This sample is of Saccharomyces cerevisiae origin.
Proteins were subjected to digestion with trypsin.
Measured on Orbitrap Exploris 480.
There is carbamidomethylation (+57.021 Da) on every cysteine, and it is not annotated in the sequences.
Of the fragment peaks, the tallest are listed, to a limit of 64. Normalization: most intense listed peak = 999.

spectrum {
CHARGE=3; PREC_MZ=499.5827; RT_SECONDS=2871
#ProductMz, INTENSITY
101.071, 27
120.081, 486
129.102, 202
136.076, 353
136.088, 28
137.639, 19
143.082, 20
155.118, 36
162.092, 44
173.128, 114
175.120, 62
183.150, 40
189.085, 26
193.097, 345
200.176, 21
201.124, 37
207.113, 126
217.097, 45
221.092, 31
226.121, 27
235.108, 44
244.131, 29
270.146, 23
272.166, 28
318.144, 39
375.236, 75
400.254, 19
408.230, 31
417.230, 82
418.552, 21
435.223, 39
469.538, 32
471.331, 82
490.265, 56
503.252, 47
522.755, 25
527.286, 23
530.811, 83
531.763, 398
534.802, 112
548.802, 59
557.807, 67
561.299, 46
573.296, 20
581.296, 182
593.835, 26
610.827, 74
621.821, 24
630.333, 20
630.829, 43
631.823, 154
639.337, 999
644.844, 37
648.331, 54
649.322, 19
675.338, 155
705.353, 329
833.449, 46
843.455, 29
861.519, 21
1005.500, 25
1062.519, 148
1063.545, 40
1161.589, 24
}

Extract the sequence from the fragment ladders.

The 3+ precursor at m/z 499.5827 corresponds to a neutral mass of 1495.726 Da.

y series | from C-terminus | start H2O + H+ (19.018):
y1 175.120: +156.102 = R
y3 375.236: +200.116 = a gap consistent with L/I + S, or T + V
y4 490.265: +115.029 = D
y5 561.299: +71.034 = A
y6 648.331: +87.032 = S
y7 705.353: +57.022 = G
y8 833.449: +128.096 = K
y10 1005.500: +172.051 = a gap consistent with D + G
y11 1062.519: +57.019 = G
y12 1161.589: +99.070 = V
End of the y ladder to MH+: 335.14 = residues not identified by this step

Reading the b ions from the N-terminus, with a proton (1.007) as the start:
b2 235.108: +234.101 = a gap consistent with A + Y, or F + S, or H + P
b4 435.223: +200.115 = a gap consistent with L/I + S, or T + V

Joining the ladders at b 235.108 and y 1161.589: 101.04 = T

So far the sequence reads {234.101}TVG{172.051}KGSAD{200.116}R, with masses in place of the unread parts.

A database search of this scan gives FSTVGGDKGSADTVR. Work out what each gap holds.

234.101 = FS (calculated 234.100)
172.051 = GD (calculated 172.048)
200.116 = TV (calculated 200.116)
Calculated mass 1495.727 Da; observed 1495.726 Da.

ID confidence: secure
Peak assignments: immonium F 120.081, internal TV-CO 173.128, y1+ 175.120, internal ST 189.085, internal TV 201.124, a2+ 207.113, b2-H2O+ 217.097, b2+ 235.108, internal DK 244.131, b3-H2O+ 318.144, y3+ 375.236, y8++ 417.230, b4+ 435.223, y4+ 490.265, y10++ 503.252, y11-H2O++ 522.755, y11++ 531.763, y5+ 561.299, y12++ 581.296, y13++ 631.823, y6+ 648.331, y14++ 675.338, y7+ 705.353, y8+ 833.449, y10+ 1005.500, y11+ 1062.519, y12+ 1161.589